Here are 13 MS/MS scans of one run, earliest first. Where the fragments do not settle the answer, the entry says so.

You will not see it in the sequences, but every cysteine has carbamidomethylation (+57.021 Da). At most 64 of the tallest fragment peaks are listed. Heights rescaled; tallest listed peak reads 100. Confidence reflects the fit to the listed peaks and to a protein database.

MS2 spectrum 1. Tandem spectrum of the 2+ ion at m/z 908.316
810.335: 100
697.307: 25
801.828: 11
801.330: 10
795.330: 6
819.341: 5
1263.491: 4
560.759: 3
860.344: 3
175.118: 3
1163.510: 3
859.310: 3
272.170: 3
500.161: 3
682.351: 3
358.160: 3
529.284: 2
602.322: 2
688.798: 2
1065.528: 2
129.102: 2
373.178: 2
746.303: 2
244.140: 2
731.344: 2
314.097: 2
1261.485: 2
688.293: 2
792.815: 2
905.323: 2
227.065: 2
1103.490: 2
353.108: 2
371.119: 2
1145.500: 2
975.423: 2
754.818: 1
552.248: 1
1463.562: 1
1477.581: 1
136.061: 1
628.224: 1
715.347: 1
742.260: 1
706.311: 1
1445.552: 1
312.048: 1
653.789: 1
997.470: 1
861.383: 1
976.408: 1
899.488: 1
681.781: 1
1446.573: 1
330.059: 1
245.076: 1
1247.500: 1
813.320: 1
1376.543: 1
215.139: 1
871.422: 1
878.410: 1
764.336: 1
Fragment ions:
y1+ +R 175.118
y6+ 813.320
y7+ +Y 976.408
y12++ 746.303
y2-H3PO4+ 244.140
y3-H3PO4+ 373.178
y4-H3PO4+ 529.284
y6-H3PO4+ 715.347
y6-H2O+ 795.330
y7-H3PO4+ 878.410
y9-H3PO4++ 560.759
y11-H3PO4++ 653.789
y12-H3PO4++ 697.307
y13-H3PO4++ 754.818
b2-H3PO4+ 227.065
b3-H3PO4+ 314.097
b4-H3PO4+ 371.119
b5-H3PO4+ 500.161
b6-H3PO4+ 628.224
b7-H3PO4+ 742.260
b8-H3PO4+ 905.323
b11-H3PO4+ 1247.500
b12-H3PO4+ 1376.543
parent-H3PO4++ 859.310
Ranked matches: {"[Acetyl]-S[Phospho]DSGEQNYGERES[Phospho]R": "firm"}
Cleavages seen: 4 of 13

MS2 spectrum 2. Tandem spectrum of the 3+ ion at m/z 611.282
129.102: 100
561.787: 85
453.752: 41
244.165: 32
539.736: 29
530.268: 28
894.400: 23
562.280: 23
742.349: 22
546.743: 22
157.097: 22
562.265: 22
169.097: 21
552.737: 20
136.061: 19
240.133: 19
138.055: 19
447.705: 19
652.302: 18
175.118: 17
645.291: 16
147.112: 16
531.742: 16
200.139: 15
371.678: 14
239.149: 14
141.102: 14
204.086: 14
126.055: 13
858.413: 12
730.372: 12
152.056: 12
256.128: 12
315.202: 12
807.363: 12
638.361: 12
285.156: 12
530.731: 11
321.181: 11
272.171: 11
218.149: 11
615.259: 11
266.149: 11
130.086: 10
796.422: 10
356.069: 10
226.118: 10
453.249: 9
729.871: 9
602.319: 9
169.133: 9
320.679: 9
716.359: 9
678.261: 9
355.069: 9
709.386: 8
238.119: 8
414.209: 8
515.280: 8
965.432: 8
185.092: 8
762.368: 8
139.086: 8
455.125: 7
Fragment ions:
y1+ +R 175.118
y2+ +P 272.171
y5+ +GNS 530.268
y6+ +D 645.291
y7+ +P 742.349
y7++ 371.678
b2+ +GV 157.097
b3+ +Q 285.156
b7+ 638.361
b2-H2O+ 139.086
b10-H3PO4++ 453.249
a2+ 129.102
int PAG 226.118
Ranked matches: {"GVQKPAGPS[Phospho]TSPDGNSPR": "tentative", "GVQKPAGPSTS[Phospho]PDGNSPR": "speculative", "GVQKPAGPST[Phospho]SPDGNSPR": "speculative"}

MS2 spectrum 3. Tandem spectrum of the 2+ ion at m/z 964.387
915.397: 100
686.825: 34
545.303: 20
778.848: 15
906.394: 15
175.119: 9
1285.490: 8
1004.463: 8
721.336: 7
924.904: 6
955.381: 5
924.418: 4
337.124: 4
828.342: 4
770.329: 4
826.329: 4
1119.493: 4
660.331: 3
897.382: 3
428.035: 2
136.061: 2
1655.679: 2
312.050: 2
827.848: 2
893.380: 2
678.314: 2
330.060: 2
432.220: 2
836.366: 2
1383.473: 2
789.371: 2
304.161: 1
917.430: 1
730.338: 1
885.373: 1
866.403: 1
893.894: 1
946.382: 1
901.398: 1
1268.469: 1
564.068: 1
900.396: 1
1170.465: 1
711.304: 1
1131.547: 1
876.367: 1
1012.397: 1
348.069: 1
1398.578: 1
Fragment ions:
y1+ +R 175.119
y2+ +E 304.161
y3+ +Q 432.220
y4+ +L 545.303
y5+ +D 660.331
y6+ +E 789.371
y7+ +Q 917.430
y8+ +S 1004.463
y9+ +D 1119.493
y11++ +PR 686.825
y12++ +S[Phospho] 770.329
b12+ 1383.473
y11-NH3++ 678.314
y12-H3PO4++ 721.336
y13-H3PO4++ 778.848
y14-H3PO4++ 836.366
b7-H3PO4+ 711.304
b8-H3PO4+ 826.329
b11-H3PO4+ 1170.465
b12-H3PO4+ 1285.490
b13-H3PO4+ 1398.578
b15-H3PO4+ 1655.679
b15-H3PO4++ 828.342
parent-H3PO4++ 915.397
parent-H2O++ 955.381
Ranked matches: {"GTDDS[Phospho]PRDSQEDLQER": "firm"}
Cleavages seen: 11 of 15

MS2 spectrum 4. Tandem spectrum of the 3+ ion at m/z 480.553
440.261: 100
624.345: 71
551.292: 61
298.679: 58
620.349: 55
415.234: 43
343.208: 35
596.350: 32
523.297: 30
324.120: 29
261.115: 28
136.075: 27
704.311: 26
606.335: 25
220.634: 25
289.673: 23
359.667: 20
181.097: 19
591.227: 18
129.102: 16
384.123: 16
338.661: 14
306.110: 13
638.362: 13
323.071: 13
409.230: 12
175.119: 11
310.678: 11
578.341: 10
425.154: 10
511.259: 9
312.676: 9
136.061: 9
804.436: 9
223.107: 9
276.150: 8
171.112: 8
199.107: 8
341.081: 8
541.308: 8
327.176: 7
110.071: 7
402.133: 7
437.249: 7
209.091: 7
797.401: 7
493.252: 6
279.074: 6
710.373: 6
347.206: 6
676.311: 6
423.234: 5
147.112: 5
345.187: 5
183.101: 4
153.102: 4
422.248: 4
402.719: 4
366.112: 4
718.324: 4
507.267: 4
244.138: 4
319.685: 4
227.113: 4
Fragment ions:
y1+ +R 175.119
y3+ +PA 343.208
y4+ +P 440.261
y4++ 220.634
y6+ +PT[Phospho] 718.324
y6++ 359.667
b2+ +SR 244.138
b3+ +T[Phospho] 425.154
y4-H2O+ 422.248
y4-NH3+ 423.234
y5-H3PO4+ 523.297
y6-H3PO4+ 620.349
y6-H3PO4++ 310.678
b2-NH3+ 227.113
b3-H3PO4+ 327.176
b5-H3PO4+ 511.259
b5-H2O+ 591.227
b6-H3PO4+ 624.345
b6-H2O+ 704.311
b6-H3PO4++ 312.676
int T[Phospho]P 279.074
Ranked matches: {"SRT[Phospho]PSLPT[Phospho]PPAR": "tentative", "S[Phospho]RTPSLPT[Phospho]PPAR": "tentative", "SRTPS[Phospho]LPT[Phospho]PPAR": "speculative"}

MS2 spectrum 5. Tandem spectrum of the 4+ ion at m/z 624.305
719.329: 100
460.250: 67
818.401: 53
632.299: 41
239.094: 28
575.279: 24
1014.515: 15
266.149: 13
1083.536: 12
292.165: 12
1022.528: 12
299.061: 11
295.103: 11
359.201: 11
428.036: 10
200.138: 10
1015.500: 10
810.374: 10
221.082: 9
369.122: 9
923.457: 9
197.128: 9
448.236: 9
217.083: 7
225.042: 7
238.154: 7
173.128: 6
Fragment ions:
y3+ +SPR 359.201
y4+ +T 460.250
y5+ +D 575.279
y6+ +G 632.299
y7+ +S 719.329
y8+ +V 818.401
y10+ +PV 1014.515
b2+ +AK 200.138
b8+ 810.374
b9+ +I 923.457
b10+ +V 1022.528
y11-H3PO4+ 1083.536
int PV 197.128
int TD 217.083
int YK 292.165
Ranked matches: {"AKTDHGAEIVYKS[Phospho]PVVSGDTSPR": "firm"}
Cleavages seen: 11 of 22

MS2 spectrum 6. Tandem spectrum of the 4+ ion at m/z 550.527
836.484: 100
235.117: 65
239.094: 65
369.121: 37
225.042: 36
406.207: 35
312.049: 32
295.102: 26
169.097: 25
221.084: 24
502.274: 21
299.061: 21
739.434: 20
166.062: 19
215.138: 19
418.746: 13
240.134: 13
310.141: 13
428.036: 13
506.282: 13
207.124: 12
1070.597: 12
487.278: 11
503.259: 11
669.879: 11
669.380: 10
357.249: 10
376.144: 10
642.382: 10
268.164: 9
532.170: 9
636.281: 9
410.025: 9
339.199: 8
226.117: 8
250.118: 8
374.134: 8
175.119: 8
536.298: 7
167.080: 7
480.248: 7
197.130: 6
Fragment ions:
y3+ +PIK 357.249
y6+ +PST 642.382
y7+ +P 739.434
y8+ +P 836.484
y8++ 418.746
y9++ +H 487.278
y10+ +P 1070.597
y13++ +PAV 669.380
b2-H2O+ 240.134
int PAV 268.164
int PPD 310.141
int PPPST 480.248
int PAVPH 502.274
y13++ 13C 669.879
Ranked matches: {"EKS[Phospho]PPDQPAVPHPPPSTPIK": "good"}
Cleavages seen: 7 of 19

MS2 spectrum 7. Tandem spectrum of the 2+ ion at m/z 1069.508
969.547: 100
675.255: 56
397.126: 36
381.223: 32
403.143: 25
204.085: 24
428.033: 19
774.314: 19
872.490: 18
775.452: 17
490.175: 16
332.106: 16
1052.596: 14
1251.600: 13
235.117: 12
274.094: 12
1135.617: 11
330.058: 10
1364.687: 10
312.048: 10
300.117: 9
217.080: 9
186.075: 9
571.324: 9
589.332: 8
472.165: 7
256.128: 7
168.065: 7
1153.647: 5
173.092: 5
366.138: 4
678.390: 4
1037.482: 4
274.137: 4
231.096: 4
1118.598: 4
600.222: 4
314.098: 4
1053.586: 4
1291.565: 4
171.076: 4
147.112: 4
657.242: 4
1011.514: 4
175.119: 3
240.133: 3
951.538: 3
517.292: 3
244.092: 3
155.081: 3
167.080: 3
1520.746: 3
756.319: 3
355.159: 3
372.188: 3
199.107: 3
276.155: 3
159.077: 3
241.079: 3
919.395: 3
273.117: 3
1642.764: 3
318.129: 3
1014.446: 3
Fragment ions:
y1+ +K 147.112
y3+ +PH 381.223
y6+ +PSI 678.390
y7+ +P 775.452
y8+ +P 872.490
y9+ +P 969.547
y11+ +TT[Phospho] 1251.600
y12+ +I 1364.687
b2+ +[Acetyl]-SS 217.080
b3+ +D 332.106
b4+ +A 403.143
b5+ +S 490.175
b7+ +QG 675.255
b8+ +V 774.314
y9-H2O+ 951.538
y10-H3PO4+ 1052.596
b3-H2O+ 314.098
b5-H2O+ 472.165
b6-H2O+ 600.222
b7-H2O+ 657.242
b8-H2O+ 756.319
int AS 159.077
int PH 235.117
int SQG 273.117
int SQGV 372.188
int PPPPSI 589.332
Ranked matches: {"[Acetyl]-SSDASQGVITT[Phospho]PPPPSIPHK": "good"}
Cleavages seen: 13 of 19

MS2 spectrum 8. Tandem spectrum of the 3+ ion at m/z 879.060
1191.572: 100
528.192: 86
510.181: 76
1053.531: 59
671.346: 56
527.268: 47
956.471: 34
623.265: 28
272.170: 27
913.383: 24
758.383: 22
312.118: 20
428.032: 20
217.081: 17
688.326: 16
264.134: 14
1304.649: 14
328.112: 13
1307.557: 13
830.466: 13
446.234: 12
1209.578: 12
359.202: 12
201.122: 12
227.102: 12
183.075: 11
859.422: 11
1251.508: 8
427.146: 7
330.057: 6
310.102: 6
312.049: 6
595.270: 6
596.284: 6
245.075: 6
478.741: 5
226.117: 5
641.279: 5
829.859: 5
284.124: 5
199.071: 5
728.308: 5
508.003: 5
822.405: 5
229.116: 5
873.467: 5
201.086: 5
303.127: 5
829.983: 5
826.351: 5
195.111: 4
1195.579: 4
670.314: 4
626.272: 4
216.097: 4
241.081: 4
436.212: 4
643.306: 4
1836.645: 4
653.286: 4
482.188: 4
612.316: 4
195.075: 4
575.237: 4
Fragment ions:
y2+ +PR 272.170
y3+ +S 359.202
y4+ +S 446.234
y6+ +PQ 671.346
y7+ +S 758.383
y8+ +T 859.422
y9+ +P 956.471
y9++ 478.741
y10+ +P 1053.531
y10++ 527.268
y12+ +SS[Phospho] 1307.557
b2+ +[Gln->pyro-Glu]-QA 183.075
b3+ +E 312.118
b4+ +D 427.146
b5+ +T 528.192
b6+ +I 641.279
b7+ +S 728.308
b9+ +NA 913.383
y12-H3PO4+ 1209.578
b5-H2O+ 510.181
b6-H2O+ 623.265
a3+ 284.124
int PP 195.111
int DT-H2O 199.071
int AE 201.086
int IS 201.122
int SQ 216.097
int DT 217.081
int PQ 226.117
int ED 245.075
int SSQ 303.127
Ranked matches: {"[Gln->pyro-Glu]-QAEDTISNASSQLSS[Phospho]PPTSPQSSPR": "good", "[Gln->pyro-Glu]-QAEDTISNASSQLS[Phospho]SPPTSPQSSPR": "speculative"}
Cleavages seen: 16 of 24

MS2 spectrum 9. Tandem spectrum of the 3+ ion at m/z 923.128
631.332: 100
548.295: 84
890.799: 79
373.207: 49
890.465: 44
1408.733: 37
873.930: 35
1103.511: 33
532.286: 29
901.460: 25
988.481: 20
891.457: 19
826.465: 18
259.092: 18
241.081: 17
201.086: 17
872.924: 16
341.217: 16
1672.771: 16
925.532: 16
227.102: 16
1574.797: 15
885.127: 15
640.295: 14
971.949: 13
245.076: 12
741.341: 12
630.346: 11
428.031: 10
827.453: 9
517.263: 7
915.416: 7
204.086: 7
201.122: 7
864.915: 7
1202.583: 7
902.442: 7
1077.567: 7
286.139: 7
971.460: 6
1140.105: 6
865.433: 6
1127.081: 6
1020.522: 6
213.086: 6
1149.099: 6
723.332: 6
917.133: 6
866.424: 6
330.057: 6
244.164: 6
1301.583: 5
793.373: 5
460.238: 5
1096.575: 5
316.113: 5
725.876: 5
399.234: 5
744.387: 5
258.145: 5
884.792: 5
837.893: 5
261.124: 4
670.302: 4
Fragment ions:
y3+ +PEK 373.207
y4+ +S 460.238
y5+ +G 517.263
y6+ +L 630.346
y8+ +PV 826.465
y9+ +V 925.532
y14+ 1408.733
y16+ +PS[Phospho] 1672.771
b3+ +RLE 399.234
b9++ 548.295
b13++ 793.373
b17++ 971.460
y2-H2O+ 258.145
y16-H3PO4+ 1574.797
b9-H2O+ 1077.567
b11-H3PO4++ 631.332
b13-H3PO4++ 744.387
b16-H3PO4++ 872.924
b19-H3PO4++ 1020.522
b22-H3PO4++ 1149.099
parent-H3PO4+++ 890.465
parent-H2O+++ 917.133
int EA 201.086
int DP 213.086
int PE 227.102
int ADV 286.139
parent-H3PO4+++ 13C 890.799
Ranked matches: {"RLEQTPVRDPS[Phospho]PEAADVPVLGSPEK": "fair", "RLEQT[Phospho]PVRDPSPEAADVPVLGSPEK": "speculative"}

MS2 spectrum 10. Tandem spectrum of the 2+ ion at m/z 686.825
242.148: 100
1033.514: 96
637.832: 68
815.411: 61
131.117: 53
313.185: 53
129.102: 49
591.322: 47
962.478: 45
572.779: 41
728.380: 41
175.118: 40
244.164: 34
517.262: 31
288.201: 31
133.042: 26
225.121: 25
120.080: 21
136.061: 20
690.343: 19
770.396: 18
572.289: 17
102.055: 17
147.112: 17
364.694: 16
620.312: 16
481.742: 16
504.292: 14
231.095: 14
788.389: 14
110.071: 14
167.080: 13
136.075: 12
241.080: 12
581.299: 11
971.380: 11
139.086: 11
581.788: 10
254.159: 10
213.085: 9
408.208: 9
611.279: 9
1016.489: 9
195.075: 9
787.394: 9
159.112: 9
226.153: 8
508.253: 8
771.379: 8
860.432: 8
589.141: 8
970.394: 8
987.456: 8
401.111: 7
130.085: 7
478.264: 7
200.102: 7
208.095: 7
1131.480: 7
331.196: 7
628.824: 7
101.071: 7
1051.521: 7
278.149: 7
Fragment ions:
y1+ +R 175.118
y2+ +I 288.201
b2+ +LQ 242.148
b3+ +A 313.185
b7+ 771.379
y4-H3PO4+ 504.292
y5-H3PO4+ 591.322
y6-H3PO4+ 728.380
y6-H3PO4++ 364.694
y7-H3PO4+ 815.411
y7-H3PO4++ 408.208
y8-H3PO4+ 962.478
y8-H3PO4++ 481.742
y9-H3PO4+ 1033.514
y9-H3PO4++ 517.262
b2-NH3+ 225.121
b9-H3PO4+ 987.456
parent-H3PO4++ 637.832
int QA 200.102
immonium Q 101.071
immonium H 110.071
immonium F 120.080
Ranked matches: {"LQAFSHSFS[Phospho]IR": "good", "LQAFSHS[Phospho]FSIR": "speculative"}
Cleavages seen: 5 of 10

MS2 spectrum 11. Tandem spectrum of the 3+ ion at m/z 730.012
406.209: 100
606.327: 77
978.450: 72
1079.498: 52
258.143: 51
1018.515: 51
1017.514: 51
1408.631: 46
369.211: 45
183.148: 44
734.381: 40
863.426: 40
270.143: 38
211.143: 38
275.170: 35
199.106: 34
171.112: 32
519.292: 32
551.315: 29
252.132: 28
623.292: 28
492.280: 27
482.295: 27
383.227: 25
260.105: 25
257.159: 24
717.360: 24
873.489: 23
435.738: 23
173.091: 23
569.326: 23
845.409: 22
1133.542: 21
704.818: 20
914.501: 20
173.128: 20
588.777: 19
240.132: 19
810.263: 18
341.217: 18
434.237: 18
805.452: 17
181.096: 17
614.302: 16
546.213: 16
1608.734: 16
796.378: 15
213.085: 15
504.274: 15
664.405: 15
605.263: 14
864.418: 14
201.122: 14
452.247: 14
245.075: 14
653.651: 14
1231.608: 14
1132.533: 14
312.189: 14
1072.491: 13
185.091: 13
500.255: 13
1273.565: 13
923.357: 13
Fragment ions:
y2+ +QK 275.170
y3+ +M 406.209
y4+ +I 519.292
y5+ +S 606.327
y6+ +Q 734.381
y7+ +E 863.426
y8+ +D 978.450
y9+ +T 1079.498
y10++ +P 588.777
b2+ +LP 211.143
b3+ +T 312.189
b4+ +A 383.227
b5+ +V 482.295
b6+ +S 569.326
y2-H2O+ 257.159
y2-NH3+ 258.143
y6-NH3+ 717.360
y7-H2O+ 845.409
y11-H3PO4++ 623.292
y12-H3PO4+ 1408.631
y12-H3PO4++ 704.818
y14-H3PO4+ 1608.734
b6-H2O+ 551.315
b7-H2O+ 664.405
b9-H3PO4+ 914.501
a2+ 183.148
int AV 171.112
int TA 173.091
int SL-CO 173.128
int PT-H2O 181.096
int PT 199.106
int SL 201.122
int DE 245.075
int PTA-H2O 252.132
int MQ 260.105
int PTA 270.143
int PTAV 369.211
Ranked matches: {"LPTAVSLYS[Phospho]PTDEQSIMQK": "firm"}
Cleavages seen: 14 of 18

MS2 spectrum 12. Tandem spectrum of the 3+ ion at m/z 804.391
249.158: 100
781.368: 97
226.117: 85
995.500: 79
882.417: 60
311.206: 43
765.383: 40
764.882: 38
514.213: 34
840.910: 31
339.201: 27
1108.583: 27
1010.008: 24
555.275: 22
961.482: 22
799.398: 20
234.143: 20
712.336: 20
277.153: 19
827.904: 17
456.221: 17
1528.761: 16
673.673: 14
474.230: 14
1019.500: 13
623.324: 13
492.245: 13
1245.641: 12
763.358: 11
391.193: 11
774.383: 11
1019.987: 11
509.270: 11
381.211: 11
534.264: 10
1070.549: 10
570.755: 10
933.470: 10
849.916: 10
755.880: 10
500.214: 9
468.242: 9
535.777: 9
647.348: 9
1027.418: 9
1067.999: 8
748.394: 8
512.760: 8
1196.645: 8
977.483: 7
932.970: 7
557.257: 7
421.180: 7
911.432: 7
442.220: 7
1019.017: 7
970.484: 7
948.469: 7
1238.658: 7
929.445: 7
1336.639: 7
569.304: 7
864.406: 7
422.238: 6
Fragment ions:
y2+ +SK 234.143
y3+ +F 381.211
y4+ +S 468.242
y5+ +S 555.275
y7+ +PE 781.368
y8+ +T 882.417
y9+ +L 995.500
y10+ +I 1108.583
y11+ +H 1245.641
y11++ 623.324
y14+ +PGE 1528.761
y14++ 764.882
y20++ 1067.999
y20+++ 712.336
b2+ +YL 277.153
y7-H2O+ 763.358
y8-H2O+ 864.406
y9-H2O+ 977.483
y14-H2O++ 755.880
y15-H3PO4++ 799.398
y16-H3PO4++ 849.916
y19-H3PO4++ 970.484
y20-H3PO4++ 1019.017
a2+ 249.158
int PGA 226.117
int LPGA 339.201
int PGEH 421.180
int PGEHI 534.264
int PGEHIL 647.348
y14++ 13C 765.383
Ranked matches: {"YLPGAITS[Phospho]PGEHILTPESSFSK": "firm"}
Cleavages seen: 11 of 21

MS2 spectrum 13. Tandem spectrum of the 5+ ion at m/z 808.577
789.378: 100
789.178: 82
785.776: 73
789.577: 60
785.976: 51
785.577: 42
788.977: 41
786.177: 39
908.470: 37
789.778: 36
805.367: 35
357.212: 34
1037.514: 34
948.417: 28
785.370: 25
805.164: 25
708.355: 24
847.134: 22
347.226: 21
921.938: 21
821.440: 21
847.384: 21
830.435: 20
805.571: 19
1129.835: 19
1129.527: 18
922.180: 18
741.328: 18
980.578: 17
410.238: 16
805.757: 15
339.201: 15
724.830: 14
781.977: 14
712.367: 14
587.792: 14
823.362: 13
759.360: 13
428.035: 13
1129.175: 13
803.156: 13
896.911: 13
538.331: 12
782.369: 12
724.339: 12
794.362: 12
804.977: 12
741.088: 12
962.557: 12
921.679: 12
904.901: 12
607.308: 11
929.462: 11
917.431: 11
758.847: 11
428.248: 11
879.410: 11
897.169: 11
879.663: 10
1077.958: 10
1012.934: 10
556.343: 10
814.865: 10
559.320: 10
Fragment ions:
y3+ +SLK 347.226
y5+ +ME 607.308
y6+ +T 708.355
y7+ +L 821.440
y8+ +S 908.470
y9+ +E 1037.514
y10++ +H 587.792
y13++ +SGE 724.339
b3+ +EKV 357.212
b4+ +A 428.248
b5+ +K 556.343
b9+ 980.578
b10++ +H 559.320
b15++ 830.435
y14-H3PO4++ 758.847
y15-H3PO4++ 823.362
y16-H3PO4++ 904.901
y17-H3PO4++ 948.417
y18-H3PO4++ 1012.934
b3-H2O+ 339.201
b4-H2O+ 410.238
b5-H2O+ 538.331
b9-H2O+ 962.557
parent-H3PO4^5 788.977
parent-H2O^5 804.977
parent-NH3^5 805.164
parent-H3PO4^5 13C 789.178
parent-H3PO4^5 13C2 789.378
parent-H3PO4^5 13C3 789.577
parent-NH3^5 13C 805.367
parent-NH3^5 13C2 805.571
Ranked matches: {"EKVAKPDLVHQEAVDKEESYES[Phospho]SGEHESLTMESLK": "good", "EKVAKPDLVHQEAVDKEESYESS[Phospho]GEHESLTMESLK": "speculative"}
Cleavages seen: 14 of 34

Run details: The study's record names Macaca mulatta and Rattus norvegicus. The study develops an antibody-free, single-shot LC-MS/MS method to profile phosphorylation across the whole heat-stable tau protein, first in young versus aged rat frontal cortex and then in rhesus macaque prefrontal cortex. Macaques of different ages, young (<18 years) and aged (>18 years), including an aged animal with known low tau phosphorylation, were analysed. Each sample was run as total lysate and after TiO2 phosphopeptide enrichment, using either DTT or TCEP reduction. Heat-stable (boiled, high salt, beta-mercaptoethanol) brain lysate; DTT or TCEP reduction, iodoacetamide alkylation, trypsin digestion, C18 desalting; total or TiO2-enriched phosphopeptides; nanoAcquity C18 140 min gradient, Q Exactive Plus, top-20 DDA HCD. Experimental condition: material: dorsolateral prefrontal cortex; time: 28.6 years of age; age group: aged; extract: heat-stable fraction, TiO2 phosphopeptide enrichment. Digestion was done with trypsin.